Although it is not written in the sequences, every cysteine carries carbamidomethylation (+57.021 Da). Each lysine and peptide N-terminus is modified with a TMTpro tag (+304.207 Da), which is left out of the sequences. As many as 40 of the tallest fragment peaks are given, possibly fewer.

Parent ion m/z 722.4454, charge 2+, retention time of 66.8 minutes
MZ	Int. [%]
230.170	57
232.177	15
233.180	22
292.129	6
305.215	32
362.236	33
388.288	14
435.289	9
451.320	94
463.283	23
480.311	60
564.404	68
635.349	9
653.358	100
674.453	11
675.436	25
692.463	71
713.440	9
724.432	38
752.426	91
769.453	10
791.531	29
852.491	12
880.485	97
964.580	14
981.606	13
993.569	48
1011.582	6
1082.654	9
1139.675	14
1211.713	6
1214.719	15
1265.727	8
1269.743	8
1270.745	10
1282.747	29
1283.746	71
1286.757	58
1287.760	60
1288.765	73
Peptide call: GTW(kyn)VQLK
Reliability: 90%
PTMs: oxidation to kynurenine on W3; Formula: C54[13C]14H112N12[15N]4O17; Theoretical neutral mass: 1442.8742 Da; Cleavages seen: 6 of 6; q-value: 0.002; Protein match: Large ribosomal subunit protein eL21 (RPL21, P46778); Residues: 123-129; Stretches of unproven order: none
Identified fragments:
b3 653.36
b5 880.49
y1 451.32
b4 752.43
y3 692.46
y2 564.40
b6 993.57
a4 724.43
b1 362.24
cleaved tag 305.22
y4 791.53
y3-NH3 675.44
b2 463.28
y5-NH3 964.58
y5 981.61
a5 852.49
y3-H2O 674.45
b3-H2O 635.35
a2 435.29
parent-H2O(2+) 713.44
y6 1082.65
int. TW(kyn) 292.13

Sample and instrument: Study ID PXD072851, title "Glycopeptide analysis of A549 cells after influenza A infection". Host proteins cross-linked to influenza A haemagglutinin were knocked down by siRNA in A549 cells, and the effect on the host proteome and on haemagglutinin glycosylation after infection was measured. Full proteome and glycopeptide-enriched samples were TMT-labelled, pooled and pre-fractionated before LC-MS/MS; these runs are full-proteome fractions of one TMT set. Recorded for this sample: organism: Homo sapiens; influenza A virus; strain: A549; material: cells; fraction: F14. Proteins were digested with trypsin. Which fragmentation method? HCD.